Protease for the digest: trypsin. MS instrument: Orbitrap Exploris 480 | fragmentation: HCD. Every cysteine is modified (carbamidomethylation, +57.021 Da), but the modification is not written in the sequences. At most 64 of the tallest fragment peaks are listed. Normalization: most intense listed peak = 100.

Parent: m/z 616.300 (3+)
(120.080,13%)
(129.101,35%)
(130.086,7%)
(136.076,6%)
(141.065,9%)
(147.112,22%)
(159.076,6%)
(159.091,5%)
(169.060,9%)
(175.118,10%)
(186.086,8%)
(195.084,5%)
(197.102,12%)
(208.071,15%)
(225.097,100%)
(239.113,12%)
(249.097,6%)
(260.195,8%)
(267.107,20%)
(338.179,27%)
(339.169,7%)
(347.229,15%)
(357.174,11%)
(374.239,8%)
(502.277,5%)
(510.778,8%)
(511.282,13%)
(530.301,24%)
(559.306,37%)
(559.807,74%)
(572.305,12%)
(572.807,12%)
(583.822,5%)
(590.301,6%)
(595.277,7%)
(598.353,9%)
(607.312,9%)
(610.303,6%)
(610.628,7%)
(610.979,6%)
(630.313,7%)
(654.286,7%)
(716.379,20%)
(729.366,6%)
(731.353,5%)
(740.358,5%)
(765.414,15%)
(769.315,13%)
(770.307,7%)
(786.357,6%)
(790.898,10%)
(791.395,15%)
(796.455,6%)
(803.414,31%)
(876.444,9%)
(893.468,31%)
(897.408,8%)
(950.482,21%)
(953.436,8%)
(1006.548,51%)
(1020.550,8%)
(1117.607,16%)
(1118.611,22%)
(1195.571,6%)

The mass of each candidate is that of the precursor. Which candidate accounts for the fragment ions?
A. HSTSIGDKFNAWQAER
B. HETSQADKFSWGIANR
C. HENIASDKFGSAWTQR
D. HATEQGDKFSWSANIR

Choose B, HETSQADKFSWGIANR. Matched fragment ions of the b and y series: 2 for A, 11 for B, 5 for C and 1 for D.

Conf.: 0.99
Fragment assignments:
imm F 120.080
imm W 159.091
y1 175.118
a2 239.113
b2-H2O 249.097
b2 267.107
y5 530.301
p-H2O^3 610.303
p-NH3^3 610.628
b6 654.286
y6 716.379
y13-H2O^2 731.353
y13^2 740.358
b7 769.315
y14^2 790.898
y14^2 13C 791.395
y7 803.414
b8 897.408
y8 950.482